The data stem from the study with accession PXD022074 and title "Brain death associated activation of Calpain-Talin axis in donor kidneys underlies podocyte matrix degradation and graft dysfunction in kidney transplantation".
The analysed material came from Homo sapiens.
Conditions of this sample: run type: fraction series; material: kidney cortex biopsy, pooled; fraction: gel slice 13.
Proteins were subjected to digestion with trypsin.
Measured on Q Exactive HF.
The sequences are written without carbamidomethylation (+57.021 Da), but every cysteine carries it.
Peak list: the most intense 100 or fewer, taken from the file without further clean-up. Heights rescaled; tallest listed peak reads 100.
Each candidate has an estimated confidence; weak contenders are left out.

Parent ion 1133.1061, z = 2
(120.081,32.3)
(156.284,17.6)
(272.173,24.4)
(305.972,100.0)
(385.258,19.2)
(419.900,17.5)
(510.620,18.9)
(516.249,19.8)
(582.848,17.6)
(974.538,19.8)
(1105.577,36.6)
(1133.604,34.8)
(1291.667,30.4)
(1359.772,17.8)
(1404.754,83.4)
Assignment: GFESILDVLSVMYINAQLPR - probable, 90%
Chemical formula: C103H165N25O30S; Theoretical neutral mass: 2264.1875 Da; Mass error: +4.5 ppm; Explained intensity: 54%; Bond coverage: 6 of 19; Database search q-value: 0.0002; From protein: MTOR-associated protein MEAK7 (MEAK7, Q6P9B6); Organism: Homo sapiens; Observed mass: 2264.198 Da; Order not shown by the fragments: G1-V8, S10-V11, Y13-Q17, P19-R20
Assigned peaks:
272.173,y2 +PR
385.258,y3 +L
1105.577,y9
1404.754,y12 +LSV
974.538,b9
1291.667,b12 +SVM
516.249,b5-18
120.081,immonium F